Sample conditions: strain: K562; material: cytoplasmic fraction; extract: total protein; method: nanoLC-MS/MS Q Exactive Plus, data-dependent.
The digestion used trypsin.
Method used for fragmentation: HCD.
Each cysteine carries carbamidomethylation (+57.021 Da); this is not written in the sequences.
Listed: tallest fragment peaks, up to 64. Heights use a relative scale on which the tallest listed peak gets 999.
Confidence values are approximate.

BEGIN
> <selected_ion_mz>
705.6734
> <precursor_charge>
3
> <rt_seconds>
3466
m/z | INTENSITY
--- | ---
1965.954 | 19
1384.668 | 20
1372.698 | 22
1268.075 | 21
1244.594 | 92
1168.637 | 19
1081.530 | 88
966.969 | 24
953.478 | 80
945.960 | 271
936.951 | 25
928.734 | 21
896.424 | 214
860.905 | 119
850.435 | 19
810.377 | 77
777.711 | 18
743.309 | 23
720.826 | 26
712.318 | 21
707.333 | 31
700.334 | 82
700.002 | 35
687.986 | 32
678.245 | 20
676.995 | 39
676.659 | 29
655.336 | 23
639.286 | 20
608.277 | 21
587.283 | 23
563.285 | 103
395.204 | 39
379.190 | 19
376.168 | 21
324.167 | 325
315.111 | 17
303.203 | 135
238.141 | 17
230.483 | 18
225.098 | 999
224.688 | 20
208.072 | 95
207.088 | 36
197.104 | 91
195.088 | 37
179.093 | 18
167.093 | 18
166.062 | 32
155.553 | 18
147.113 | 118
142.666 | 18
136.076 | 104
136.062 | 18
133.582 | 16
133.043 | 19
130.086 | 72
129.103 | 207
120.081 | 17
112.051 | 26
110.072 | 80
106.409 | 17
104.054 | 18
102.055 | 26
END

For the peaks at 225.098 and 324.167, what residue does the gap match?
Observed 99.069, residue mass 99.068, matched to valine (V).

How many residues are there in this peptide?
Length: 18 residues.

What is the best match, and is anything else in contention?
SHVATCSKYQNYIMEGVK
Estimated probability: 99%

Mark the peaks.
b(2) = 225.098 | b(3) = 324.167 | y(16)++ = 945.960 | y(15)++ = 896.424 | y(1)-H2O = 129.103 | y(3) = 303.203 | y(14)++ = 860.905 | y(1) = 147.113 | imm Y = 136.076 | y(5) = 563.285 | y(10) = 1244.594 | a(2) = 197.104 | y(9) = 1081.530 | parent-NH3+++ iso1 = 700.334 | y(8) = 953.478 | imm H = 110.072 | y(13)++ = 810.377 | y(1)-NH3 = 130.086 | y(17)+++ iso1 = 676.995 | b(4) = 395.204 | b(2)-H2O = 207.088 | parent-NH3+++ = 700.002 | y(17)+++ = 676.659 | imm E = 102.055 | y(16)-H2O++ = 936.951 | b(7) = 743.309 | y(11) = 1372.698 | internal CSK = 376.168 | imm C(cam) = 133.043 | imm M = 104.054